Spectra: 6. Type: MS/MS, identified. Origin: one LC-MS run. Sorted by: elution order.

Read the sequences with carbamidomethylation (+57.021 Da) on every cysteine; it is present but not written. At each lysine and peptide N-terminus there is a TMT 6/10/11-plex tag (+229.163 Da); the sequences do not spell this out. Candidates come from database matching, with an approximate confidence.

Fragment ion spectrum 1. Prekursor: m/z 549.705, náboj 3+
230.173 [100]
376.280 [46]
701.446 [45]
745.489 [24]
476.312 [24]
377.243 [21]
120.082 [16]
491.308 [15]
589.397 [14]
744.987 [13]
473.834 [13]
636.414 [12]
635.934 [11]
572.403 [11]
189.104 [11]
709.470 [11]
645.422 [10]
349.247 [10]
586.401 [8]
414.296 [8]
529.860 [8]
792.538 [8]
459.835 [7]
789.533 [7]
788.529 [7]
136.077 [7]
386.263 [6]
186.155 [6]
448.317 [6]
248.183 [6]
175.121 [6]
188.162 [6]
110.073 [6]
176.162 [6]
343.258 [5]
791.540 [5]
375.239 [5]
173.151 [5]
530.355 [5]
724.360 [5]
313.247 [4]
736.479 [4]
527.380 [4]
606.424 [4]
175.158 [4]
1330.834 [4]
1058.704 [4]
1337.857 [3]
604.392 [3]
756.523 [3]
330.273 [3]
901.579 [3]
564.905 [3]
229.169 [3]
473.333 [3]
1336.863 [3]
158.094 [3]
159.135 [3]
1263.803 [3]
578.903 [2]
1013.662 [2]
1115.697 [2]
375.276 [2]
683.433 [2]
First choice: FVIKPIDK
Posterior probability: 0.99
Identified fragments:
230.173 [100] whole tag
376.280 [46] y(1)
701.446 [45] y(4)
745.489 [24] ?
476.312 [24] b(2)
377.243 [21] b(1)
120.082 [16] immonium F
491.308 [15] y(2)
589.397 [14] b(3)
744.987 [13] ?
473.834 [13] b(4)^2
636.414 [12] b(7)^2
635.934 [11] y(7)^2
572.403 [11] ?
189.104 [11] ?
709.470 [11] ?
645.422 [10] ?
349.247 [10] a(1)
586.401 [8] y(6)^2
414.296 [8] ?
529.860 [8] y(5)^2
792.538 [8] ?
459.835 [7] ?
789.533 [7] ?
788.529 [7] ?
136.077 [7] ?
386.263 [6] ?
186.155 [6] ?
448.317 [6] a(2)
248.183 [6] ?
175.121 [6] ?
188.162 [6] ?
110.073 [6] ?
176.162 [6] ?
343.258 [5] ?
791.540 [5] ?
375.239 [5] ?
173.151 [5] ?
530.355 [5] ?
724.360 [5] ?
313.247 [4] ?
736.479 [4] ?
527.380 [4] ?
606.424 [4] ?
175.158 [4] ?
1330.834 [4] ?
1058.704 [4] y(5)
1337.857 [3] ?
604.392 [3] y(3)
756.523 [3] ?
330.273 [3] ?
901.579 [3] ?
564.905 [3] ?
229.169 [3] ?
473.333 [3] ?
1336.863 [3] ?
158.094 [3] ?
159.135 [3] ?
1263.803 [3] ?
578.903 [2] b(6)^2
1013.662 [2] ?
1115.697 [2] ?
375.276 [2] ?
683.433 [2] y(4)-18

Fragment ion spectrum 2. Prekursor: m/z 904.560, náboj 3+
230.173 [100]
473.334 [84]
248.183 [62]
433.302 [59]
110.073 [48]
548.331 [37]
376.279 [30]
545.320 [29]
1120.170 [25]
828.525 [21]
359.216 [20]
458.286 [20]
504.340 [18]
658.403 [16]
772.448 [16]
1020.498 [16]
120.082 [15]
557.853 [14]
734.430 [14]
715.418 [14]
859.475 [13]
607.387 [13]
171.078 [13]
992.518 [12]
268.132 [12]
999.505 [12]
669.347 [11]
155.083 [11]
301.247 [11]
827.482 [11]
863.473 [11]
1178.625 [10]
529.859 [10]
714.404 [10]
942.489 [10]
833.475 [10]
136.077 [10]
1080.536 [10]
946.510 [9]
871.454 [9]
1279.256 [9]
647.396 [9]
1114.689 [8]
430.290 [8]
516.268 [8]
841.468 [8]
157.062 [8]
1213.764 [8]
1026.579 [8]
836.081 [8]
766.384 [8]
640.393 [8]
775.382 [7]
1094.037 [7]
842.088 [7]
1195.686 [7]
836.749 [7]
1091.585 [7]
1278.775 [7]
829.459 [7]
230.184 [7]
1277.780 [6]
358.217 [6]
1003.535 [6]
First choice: VEGEIKVPEVDIKDPK
Posterior probability: 0.90
Identified fragments:
230.173 [100] whole tag
473.334 [84] y(2)
248.183 [62] ?
433.302 [59] ?
110.073 [48] ?
548.331 [37] ?
376.279 [30] y(1)
545.320 [29] ?
1120.170 [25] b(14)^2
828.525 [21] ?
359.216 [20] ?
458.286 [20] b(2)
504.340 [18] ?
658.403 [16] ?
772.448 [16] ?
1020.498 [16] ?
120.082 [15] ?
557.853 [14] b(6)^2
734.430 [14] ?
715.418 [14] ?
859.475 [13] ?
607.387 [13] b(7)^2
171.078 [13] ?
992.518 [12] ?
268.132 [12] ?
999.505 [12] ?
669.347 [11] ?
155.083 [11] ?
301.247 [11] a(1)
827.482 [11] b(11)^2
863.473 [11] ?
1178.625 [10] ?
529.859 [10] y(5)^2
714.404 [10] ?
942.489 [10] ?
833.475 [10] ?
136.077 [10] ?
1080.536 [10] ?
946.510 [9] ?
871.454 [9] ?
1279.256 [9] ?
647.396 [9] b(8)-17^2
1114.689 [8] b(6)
430.290 [8] a(2)
516.268 [8] ?
841.468 [8] ?
157.062 [8] ?
1213.764 [8] b(7)
1026.579 [8] ?
836.081 [8] ?
766.384 [8] ?
640.393 [8] ?
775.382 [7] ?
1094.037 [7] ?
842.088 [7] ?
1195.686 [7] ?
836.749 [7] ?
1091.585 [7] ?
1278.775 [7] ?
829.459 [7] ?
230.184 [7] ?
1277.780 [6] ?
358.217 [6] ?
1003.535 [6] ?

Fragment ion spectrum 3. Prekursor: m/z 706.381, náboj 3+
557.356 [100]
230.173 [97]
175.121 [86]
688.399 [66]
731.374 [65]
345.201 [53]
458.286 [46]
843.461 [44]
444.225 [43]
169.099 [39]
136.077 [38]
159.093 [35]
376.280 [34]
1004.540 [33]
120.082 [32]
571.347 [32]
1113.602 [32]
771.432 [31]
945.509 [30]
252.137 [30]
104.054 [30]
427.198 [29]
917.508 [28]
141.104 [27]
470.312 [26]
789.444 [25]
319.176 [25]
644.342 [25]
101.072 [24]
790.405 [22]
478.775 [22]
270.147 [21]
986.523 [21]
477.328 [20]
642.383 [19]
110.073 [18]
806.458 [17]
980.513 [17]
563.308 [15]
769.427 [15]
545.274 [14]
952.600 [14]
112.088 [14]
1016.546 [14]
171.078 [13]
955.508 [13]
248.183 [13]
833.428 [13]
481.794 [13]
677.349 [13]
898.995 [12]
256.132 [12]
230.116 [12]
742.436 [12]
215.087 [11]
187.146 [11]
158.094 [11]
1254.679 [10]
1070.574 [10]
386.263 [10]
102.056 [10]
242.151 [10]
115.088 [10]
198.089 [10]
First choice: DIVMTQSPATLSVTPGDR
Posterior probability: 0.99
Identified fragments:
557.356 [100] b(3)
230.173 [97] whole tag
175.121 [86] y(1)
688.399 [66] b(4)
731.374 [65] y(7)
345.201 [53] b(1)
458.286 [46] b(2)
843.461 [44] ?
444.225 [43] y(4)
169.099 [39] internal PA
136.077 [38] ?
159.093 [35] ?
376.280 [34] ?
1004.540 [33] b(7)
120.082 [32] ?
571.347 [32] ?
1113.602 [32] y(11)
771.432 [31] b(5)-18
945.509 [30] y(9)
252.137 [30] internal PAT-18
104.054 [30] immonium M
427.198 [29] y(4)-17
917.508 [28] b(6)
141.104 [27] internal PA-28
470.312 [26] ?
789.444 [25] b(5)
319.176 [25] ?
644.342 [25] y(6)
101.072 [24] immonium Q
790.405 [22] ?
478.775 [22] ?
270.147 [21] internal PAT
986.523 [21] b(7)-18
477.328 [20] ?
642.383 [19] ?
110.073 [18] ?
806.458 [17] ?
980.513 [17] ?
563.308 [15] ?
769.427 [15] ?
545.274 [14] y(5)
952.600 [14] ?
112.088 [14] immonium R-17
1016.546 [14] y(10)
171.078 [13] ?
955.508 [13] ?
248.183 [13] ?
833.428 [13] ?
481.794 [13] ?
677.349 [13] ?
898.995 [12] ?
256.132 [12] internal SPA
230.116 [12] internal TQ
742.436 [12] ?
215.087 [11] ?
187.146 [11] ?
158.094 [11] y(1)-17
1254.679 [10] ?
1070.574 [10] ?
386.263 [10] ?
102.056 [10] ?
242.151 [10] ?
115.088 [10] ?
198.089 [10] ?

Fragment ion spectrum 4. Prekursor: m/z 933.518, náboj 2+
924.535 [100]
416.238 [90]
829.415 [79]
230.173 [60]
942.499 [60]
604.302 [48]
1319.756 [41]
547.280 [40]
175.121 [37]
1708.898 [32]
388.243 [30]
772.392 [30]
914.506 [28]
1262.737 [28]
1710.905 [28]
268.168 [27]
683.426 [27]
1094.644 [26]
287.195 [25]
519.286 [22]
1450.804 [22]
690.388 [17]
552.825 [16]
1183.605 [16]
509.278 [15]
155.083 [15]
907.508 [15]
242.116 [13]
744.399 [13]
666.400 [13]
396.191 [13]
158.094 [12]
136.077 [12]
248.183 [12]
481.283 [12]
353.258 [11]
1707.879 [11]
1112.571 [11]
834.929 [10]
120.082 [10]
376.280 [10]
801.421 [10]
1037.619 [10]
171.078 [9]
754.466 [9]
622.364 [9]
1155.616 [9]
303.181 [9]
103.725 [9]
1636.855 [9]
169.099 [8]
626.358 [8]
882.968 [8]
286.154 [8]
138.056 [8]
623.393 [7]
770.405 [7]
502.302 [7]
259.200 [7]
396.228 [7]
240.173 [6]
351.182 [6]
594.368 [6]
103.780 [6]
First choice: GEMGPAGIP[Oxidation]GAPGLIGAR
Posterior probability: 0.99
Identified fragments:
924.535 [100] y(10)
416.238 [90] b(2)
829.415 [79] b(7)
230.173 [60] whole tag
942.499 [60] b(8)
604.302 [48] b(4)
1319.756 [41] y(15)
547.280 [40] b(3)
175.121 [37] y(1)
1708.898 [32] ?
388.243 [30] a(2)
772.392 [30] b(6)
914.506 [28] a(8)
1262.737 [28] y(14)
1710.905 [28] ?
268.168 [27] internal PGL
683.426 [27] y(7)
1094.644 [26] y(12)
287.195 [25] b(1)
519.286 [22] a(3)
1450.804 [22] y(16)
690.388 [17] ?
552.825 [16] ?
1183.605 [16] b(11)
509.278 [15] internal PAGIP[Oxidation]G
155.083 [15] internal GP
907.508 [15] y(10)-17
242.116 [13] internal P[Oxidation]GA
744.399 [13] a(6)
666.400 [13] y(7)-17
396.191 [13] internal P[Oxidation]GAPG
158.094 [12] y(1)-17
136.077 [12] ?
248.183 [12] ?
481.283 [12] ?
353.258 [11] ?
1707.879 [11] ?
1112.571 [11] b(10)
834.929 [10] ?
120.082 [10] ?
376.280 [10] ?
801.421 [10] a(7)
1037.619 [10] y(11)
171.078 [9] internal P[Oxidation]G
754.466 [9] y(8)
622.364 [9] ?
1155.616 [9] a(11)
303.181 [9] y(3)
103.725 [9] ?
1636.855 [9] ?
169.099 [8] internal PA
626.358 [8] ?
882.968 [8] ?
286.154 [8] y(3)-17
138.056 [8] ?
623.393 [7] ?
770.405 [7] ?
502.302 [7] ?
259.200 [7] a(1)
396.228 [7] ?
240.173 [6] ?
351.182 [6] ?
594.368 [6] ?
103.780 [6] ?

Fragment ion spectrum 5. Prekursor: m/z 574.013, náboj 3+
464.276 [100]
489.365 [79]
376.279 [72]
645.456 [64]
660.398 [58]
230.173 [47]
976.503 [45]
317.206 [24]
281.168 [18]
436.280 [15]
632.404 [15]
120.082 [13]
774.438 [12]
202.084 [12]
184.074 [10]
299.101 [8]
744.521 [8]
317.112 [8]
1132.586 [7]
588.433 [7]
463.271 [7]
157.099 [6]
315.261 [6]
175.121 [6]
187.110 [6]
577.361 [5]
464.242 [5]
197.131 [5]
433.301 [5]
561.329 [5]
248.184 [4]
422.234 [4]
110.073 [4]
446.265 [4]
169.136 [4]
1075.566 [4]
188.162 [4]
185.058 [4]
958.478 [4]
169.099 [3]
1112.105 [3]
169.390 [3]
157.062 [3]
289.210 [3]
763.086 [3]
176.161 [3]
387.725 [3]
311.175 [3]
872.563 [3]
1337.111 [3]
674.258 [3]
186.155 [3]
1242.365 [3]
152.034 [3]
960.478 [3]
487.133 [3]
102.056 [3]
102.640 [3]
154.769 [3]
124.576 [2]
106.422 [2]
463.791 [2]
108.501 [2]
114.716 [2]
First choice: SFPVNSDVGVLK
Posterior probability: 0.99
Identified fragments:
464.276 [100] b(2)
489.365 [79] y(2)
376.279 [72] y(1)
645.456 [64] y(4)
660.398 [58] b(4)
230.173 [47] whole tag
976.503 [45] b(7)
317.206 [24] b(1)
281.168 [18] ?
436.280 [15] a(2)
632.404 [15] a(4)
120.082 [13] immonium F
774.438 [12] b(5)
202.084 [12] internal NS
184.074 [10] internal NS-18
299.101 [8] internal NSD-18
744.521 [8] y(5)
317.112 [8] internal NSD
1132.586 [7] b(9)
588.433 [7] y(3)
463.271 [7] ?
157.099 [6] internal VG
315.261 [6] ?
175.121 [6] ?
187.110 [6] ?
577.361 [5] ?
464.242 [5] ?
197.131 [5] internal PV
433.301 [5] ?
561.329 [5] b(3)
248.184 [4] ?
422.234 [4] ?
110.073 [4] ?
446.265 [4] b(2)-18
169.136 [4] internal PV-28
1075.566 [4] b(8)
188.162 [4] ?
185.058 [4] ?
958.478 [4] ?
169.099 [3] ?
1112.105 [3] ?
169.390 [3] ?
157.062 [3] ?
289.210 [3] a(1)
763.086 [3] ?
176.161 [3] ?
387.725 [3] ?
311.175 [3] internal PVN
872.563 [3] ?
1337.111 [3] ?
674.258 [3] ?
186.155 [3] ?
1242.365 [3] ?
152.034 [3] ?
960.478 [3] ?
487.133 [3] ?
102.056 [3] ?
102.640 [3] ?
154.769 [3] ?
124.576 [2] ?
106.422 [2] ?
463.791 [2] ?
108.501 [2] ?
114.716 [2] ?

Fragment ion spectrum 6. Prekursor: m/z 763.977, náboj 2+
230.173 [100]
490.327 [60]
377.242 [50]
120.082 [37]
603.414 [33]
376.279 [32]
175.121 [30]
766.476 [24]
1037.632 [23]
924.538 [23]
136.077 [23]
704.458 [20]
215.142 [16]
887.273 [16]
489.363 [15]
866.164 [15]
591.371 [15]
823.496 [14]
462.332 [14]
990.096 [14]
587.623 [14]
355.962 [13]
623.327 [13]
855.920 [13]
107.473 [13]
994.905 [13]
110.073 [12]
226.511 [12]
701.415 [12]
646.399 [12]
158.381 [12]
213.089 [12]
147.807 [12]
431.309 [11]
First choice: FLLYGLTGGK
Posterior probability: 0.99
Identified fragments:
230.173 [100] whole tag
490.327 [60] b(2)
377.242 [50] b(1)
120.082 [37] immonium F
603.414 [33] b(3)
376.279 [32] y(1)
175.121 [30] ?
766.476 [24] b(4)
1037.632 [23] b(7)
924.538 [23] y(7)
136.077 [23] immonium Y
704.458 [20] y(5)
215.142 [16] internal LT
887.273 [16] ?
489.363 [15] ?
866.164 [15] ?
591.371 [15] y(4)
823.496 [14] b(5)
462.332 [14] a(2)
990.096 [14] ?
587.623 [14] ?
355.962 [13] ?
623.327 [13] ?
855.920 [13] ?
107.473 [13] ?
994.905 [13] ?
110.073 [12] ?
226.511 [12] ?
701.415 [12] ?
646.399 [12] ?
158.381 [12] ?
213.089 [12] ?
147.807 [12] ?
431.309 [11] ?

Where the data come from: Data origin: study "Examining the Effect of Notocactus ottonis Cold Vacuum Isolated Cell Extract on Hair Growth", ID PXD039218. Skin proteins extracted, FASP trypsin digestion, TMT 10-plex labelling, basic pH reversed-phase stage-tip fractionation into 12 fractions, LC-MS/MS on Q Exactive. Recorded for this sample: organism: Mus musculus; material: skin; treatment: vehicle (propylene glycol, ethanol, water); time: 1 week; fraction: 4. Digestion was done with trypsin. Instrument = Q Exactive; fragmentation = HCD.